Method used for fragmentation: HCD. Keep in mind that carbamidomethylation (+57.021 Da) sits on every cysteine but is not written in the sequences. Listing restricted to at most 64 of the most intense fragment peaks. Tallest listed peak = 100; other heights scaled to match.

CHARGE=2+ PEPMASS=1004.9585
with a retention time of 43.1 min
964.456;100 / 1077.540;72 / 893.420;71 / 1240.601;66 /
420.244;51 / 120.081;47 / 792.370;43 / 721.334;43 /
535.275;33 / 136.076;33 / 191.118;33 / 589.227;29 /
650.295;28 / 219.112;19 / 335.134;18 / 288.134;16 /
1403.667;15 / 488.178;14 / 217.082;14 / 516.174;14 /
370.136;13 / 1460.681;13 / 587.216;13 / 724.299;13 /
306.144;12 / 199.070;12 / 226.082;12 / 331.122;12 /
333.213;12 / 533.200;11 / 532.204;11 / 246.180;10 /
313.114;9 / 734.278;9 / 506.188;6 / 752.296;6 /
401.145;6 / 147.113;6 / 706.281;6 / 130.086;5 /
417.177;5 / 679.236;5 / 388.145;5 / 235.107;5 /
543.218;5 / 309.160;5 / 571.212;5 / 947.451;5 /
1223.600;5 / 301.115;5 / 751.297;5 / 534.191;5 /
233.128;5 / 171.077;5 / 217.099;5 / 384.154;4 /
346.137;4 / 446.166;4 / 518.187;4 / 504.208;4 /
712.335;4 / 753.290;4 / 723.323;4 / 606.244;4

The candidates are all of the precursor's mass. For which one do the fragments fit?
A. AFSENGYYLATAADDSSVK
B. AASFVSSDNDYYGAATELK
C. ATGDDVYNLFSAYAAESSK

Best fit: A
Matching b and y ions: 17 for A, 1 for B and 1 for C.

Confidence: 99%
Fragment ions: 147.113 y1, 246.180 y2, 333.213 y3, 420.244 y4, 535.275 y5, 650.295 y6, 721.334 y7, 792.370 y8, 893.420 y9, 964.456 y10, 1077.540 y11, 1240.601 y12, 1403.667 y13, 1460.681 y14, 219.112 b2, 306.144 b3, 606.244 b6, 130.086 y1-NH3, 288.134 b3-H2O, 417.177 b4-H2O, 532.204 b5-NH3, 589.227 b6-NH3, 751.297 b7-H2O, 191.118 a2, 199.070 internal SE-H2O, 217.082 internal SE, 235.107 internal FS, 301.115 internal ENG, 313.114 internal SEN-H2O, 331.122 internal SEN, 335.134 internal NGY, 384.154 internal GYY, 388.145 internal SENG, 120.081 imm F, 136.076 imm Y